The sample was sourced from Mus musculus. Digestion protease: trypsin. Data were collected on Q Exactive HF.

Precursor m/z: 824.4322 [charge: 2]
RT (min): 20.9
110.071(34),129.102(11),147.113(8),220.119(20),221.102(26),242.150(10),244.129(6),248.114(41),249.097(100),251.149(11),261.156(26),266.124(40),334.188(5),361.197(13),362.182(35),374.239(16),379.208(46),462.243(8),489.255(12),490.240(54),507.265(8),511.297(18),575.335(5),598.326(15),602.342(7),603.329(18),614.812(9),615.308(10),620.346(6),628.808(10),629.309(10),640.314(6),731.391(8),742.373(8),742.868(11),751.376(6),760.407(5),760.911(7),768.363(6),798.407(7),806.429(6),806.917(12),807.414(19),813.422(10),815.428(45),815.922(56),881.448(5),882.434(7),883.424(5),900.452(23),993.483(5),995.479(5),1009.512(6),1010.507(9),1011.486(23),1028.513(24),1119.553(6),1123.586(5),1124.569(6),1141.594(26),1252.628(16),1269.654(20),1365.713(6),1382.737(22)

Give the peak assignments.
147.113 y1 +K
261.156 y2 +N
374.239 y3 +L
511.297 y4 +H
598.326 y5 +S
813.422 y7 +SQ
900.452 y8 +S
1028.513 y9 +Q
1141.594 y10 +I
1269.654 y11 +Q
1382.737 y12 +L
760.407 y13²⁺ +H
266.124 b2 +QH
379.208 b3 +L
507.265 b4 +Q
620.346 b5 +I
751.376 b13²⁺
129.102 y1-H2O
244.129 y2-NH3
882.434 y8-H2O
883.424 y8-NH3
1010.507 y9-H2O
1011.486 y9-NH3
1123.586 y10-H2O
1124.569 y10-NH3
1252.628 y11-NH3
1365.713 y12-NH3
248.114 b2-H2O
249.097 b2-NH3
361.197 b3-H2O
362.182 b3-NH3
489.255 b4-H2O
490.240 b4-NH3
602.342 b5-H2O
603.329 b5-NH3
1119.553 b10-H2O
628.808 b11-H2O²⁺
629.309 b11-NH3²⁺
742.373 b13-H2O²⁺
742.868 b13-NH3²⁺
815.428 precursor-H2O²⁺
815.922 precursor-NH3²⁺
242.150 int(LQ)
251.149 int(HL)
110.071 immonium H
760.911 y13²⁺ iso1

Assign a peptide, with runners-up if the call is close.
1) QHLQIQSSQSHLNK | 99%